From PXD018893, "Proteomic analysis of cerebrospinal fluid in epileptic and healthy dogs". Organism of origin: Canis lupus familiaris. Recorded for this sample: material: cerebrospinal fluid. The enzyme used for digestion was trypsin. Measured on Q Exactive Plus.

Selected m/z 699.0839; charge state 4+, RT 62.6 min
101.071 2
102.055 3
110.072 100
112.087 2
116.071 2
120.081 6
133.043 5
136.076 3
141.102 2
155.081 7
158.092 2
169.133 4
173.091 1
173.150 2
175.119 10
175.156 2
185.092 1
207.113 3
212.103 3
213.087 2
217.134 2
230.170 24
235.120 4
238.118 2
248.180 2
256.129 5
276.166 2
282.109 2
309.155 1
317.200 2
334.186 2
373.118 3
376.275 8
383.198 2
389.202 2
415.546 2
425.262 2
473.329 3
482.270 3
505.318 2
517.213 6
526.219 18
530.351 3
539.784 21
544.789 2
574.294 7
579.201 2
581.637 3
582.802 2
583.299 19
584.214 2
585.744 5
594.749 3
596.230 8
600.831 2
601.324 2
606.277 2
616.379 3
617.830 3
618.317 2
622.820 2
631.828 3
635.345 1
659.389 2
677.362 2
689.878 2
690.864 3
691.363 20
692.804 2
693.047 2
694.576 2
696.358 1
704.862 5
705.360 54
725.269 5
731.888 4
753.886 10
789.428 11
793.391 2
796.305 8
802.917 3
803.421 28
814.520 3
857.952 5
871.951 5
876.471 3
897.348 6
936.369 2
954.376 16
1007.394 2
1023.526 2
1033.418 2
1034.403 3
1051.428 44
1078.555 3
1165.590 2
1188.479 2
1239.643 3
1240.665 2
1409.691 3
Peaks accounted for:
- y1, 175.119
- y2, 276.166
- y4, 596.230
- y5, 725.269
- y6, 796.305
- y7, 897.348
- y8, 954.376
- y9, 1051.428
- y9^2+, 526.219
- y10, 1188.479
- y10^2+, 594.749
- y12^2+, 692.804
- b1, 317.200
- b3, 606.277
- b4^2+, 482.270
- b5, 1078.555
- b5^2+, 539.784
- b6, 1165.590
- b6^2+, 583.299
- b7^2+, 631.828
- b8^2+, 705.360
- b9^2+, 753.886
- b10^2+, 803.421
- b11^2+, 871.951
- b11^3+, 581.637
- y1-NH3, 158.092
- y4-NH3, 579.201
- y8-H2O, 936.369
- y9-H2O, 1033.418
- y9-NH3, 1034.403
- y9-H2O^2+, 517.213
- y10-H2O^2+, 585.744
- b6-H2O^2+, 574.294
- b7-H2O^2+, 622.820
- b8-H2O^2+, 696.358
- parent-H2O^4+, 694.576
- int PG, 155.081
- int TA, 173.091
- int SP, 185.092
- int HP, 235.120
- int PGT-H2O, 238.118
- int PGT, 256.129
- int PVH, 334.186
- immonium E, 102.055
- immonium H, 110.072
- immonium R-NH3, 112.087
- immonium F, 120.081
- immonium C(cam), 133.043
- cleaved tag, 230.170
Call: [TMT6plex]-SC[Carbamidomethyl]EK[TMT6plex]DSPFPVHPGTAEC[Carbamidomethyl]C[Carbamidomethyl]TR - 0.99
Formula: C111[13C]8H187N31[15N]2O38S3
Calculated monoisotopic mass: 2792.3086 Da
Precursor error: -0.8 ppm
Bonds covered: 17 of 19
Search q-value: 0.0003
Protein match: Vitamin D-binding protein (GC, A0A8P0TJY2)
Protein's organism: Canis lupus